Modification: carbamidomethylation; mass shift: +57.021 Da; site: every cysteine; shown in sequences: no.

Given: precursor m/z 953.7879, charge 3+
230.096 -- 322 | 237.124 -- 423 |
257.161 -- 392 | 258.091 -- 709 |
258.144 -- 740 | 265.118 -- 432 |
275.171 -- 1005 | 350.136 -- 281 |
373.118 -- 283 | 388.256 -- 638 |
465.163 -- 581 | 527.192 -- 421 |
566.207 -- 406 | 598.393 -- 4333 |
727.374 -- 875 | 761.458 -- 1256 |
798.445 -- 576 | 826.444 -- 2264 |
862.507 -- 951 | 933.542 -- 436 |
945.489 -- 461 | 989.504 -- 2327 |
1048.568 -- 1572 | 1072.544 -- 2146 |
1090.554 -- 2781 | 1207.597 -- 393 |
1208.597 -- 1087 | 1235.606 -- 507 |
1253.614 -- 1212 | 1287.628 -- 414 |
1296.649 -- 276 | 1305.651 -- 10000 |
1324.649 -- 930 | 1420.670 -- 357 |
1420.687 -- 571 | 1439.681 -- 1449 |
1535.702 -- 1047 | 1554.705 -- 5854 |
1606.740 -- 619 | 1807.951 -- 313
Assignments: {"internal PC-CO": 230.096, "internal YT-CO": 237.124, "y2-H2O+": 257.161, "internal PC": 258.091, "y2-NH3+": 258.144, "internal YT": 265.118, "y2+": 275.171, "internal YAD": 350.136, "internal DPC": 373.118, "y3+": 388.256, "internal YADD": 465.163, "y5+": 598.393, "b6+": 727.374, "y6+": 761.458, "a7+": 798.445, "b7+": 826.444, "y7+": 862.507, "y8+": 933.542, "b8+": 989.504, "y9+": 1048.568, "b9-H2O+": 1072.544, "b9+": 1090.554, "y10+": 1208.597, "b10-H2O+": 1235.606, "b10+": 1253.614, "y11-H2O+": 1287.628, "y11+": 1305.651, "b11+": 1324.649, "y12+": 1420.670, "b12+": 1439.681, "y13+": 1535.702, "b13+": 1554.705, "y14+": 1606.740}
Call: VVDREQVYTYADDPCS(fo)ATYPLIQK
Confidence in the match: good
Modifications: formylation on S16
Elemental formula: C126H191N31O43S
Theoretical neutral mass: 2858.3433 Da
Precursor mass error: -0.5 ppm
Matched intensity: 94%
Bonds covered: 16 of 23
Precursor neutral mass: 2858.342 Da
Residues the ladder does not order: V1-Q6, P20-L21, Q23-K24

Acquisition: In terms of species, the sample is from Arabidopsis thaliana. Experimental condition: strain: Col-0; material: root; treatment: biotin 150 µM, 1 h; extract: streptavidin pull-down of biotinylated proteins. The protein sample was treated with trypsin for digestion. MS/MS acquired on Q Exactive HF. Where isotope peaks gave a fragment's charge, it was converted to its singly charged m/z.